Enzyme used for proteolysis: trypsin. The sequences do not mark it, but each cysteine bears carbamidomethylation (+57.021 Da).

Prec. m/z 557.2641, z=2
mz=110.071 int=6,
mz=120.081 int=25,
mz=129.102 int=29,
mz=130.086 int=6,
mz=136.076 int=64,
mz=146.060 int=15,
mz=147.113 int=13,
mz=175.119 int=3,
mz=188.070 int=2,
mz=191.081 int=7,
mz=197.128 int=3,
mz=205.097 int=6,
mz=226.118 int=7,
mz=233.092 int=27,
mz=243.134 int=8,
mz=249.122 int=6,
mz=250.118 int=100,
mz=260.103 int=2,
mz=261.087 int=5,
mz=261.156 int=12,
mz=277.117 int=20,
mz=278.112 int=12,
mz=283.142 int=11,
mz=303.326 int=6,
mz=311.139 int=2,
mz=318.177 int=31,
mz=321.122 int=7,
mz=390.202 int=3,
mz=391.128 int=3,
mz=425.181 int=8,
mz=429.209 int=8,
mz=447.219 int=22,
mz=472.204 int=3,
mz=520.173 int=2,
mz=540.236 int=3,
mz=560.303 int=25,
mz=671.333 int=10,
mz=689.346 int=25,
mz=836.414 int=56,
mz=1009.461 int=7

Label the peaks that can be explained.
y1+ at 147.113, y2+ at 261.156, y3+ at 318.177, y4+ at 447.219, y5+ at 560.303, y6+ at 689.346, y7+ at 836.414, b2+ at 278.112, b3+ at 425.181, y1-H2O+ at 129.102, y1-NH3+ at 130.086, y4-H2O+ at 429.209, y6-H2O+ at 671.333, b2-H2O+ at 260.103, b2-NH3+ at 261.087, a2+ at 250.118, EI internal at 243.134, FE-CO internal at 249.122, FE internal at 277.117, YF-CO internal at 283.142, YF internal at 311.139, FEI internal at 390.202, Imm-F at 120.081, Imm-Y at 136.076

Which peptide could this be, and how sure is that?
NYFEIEGNK
Probability: 99%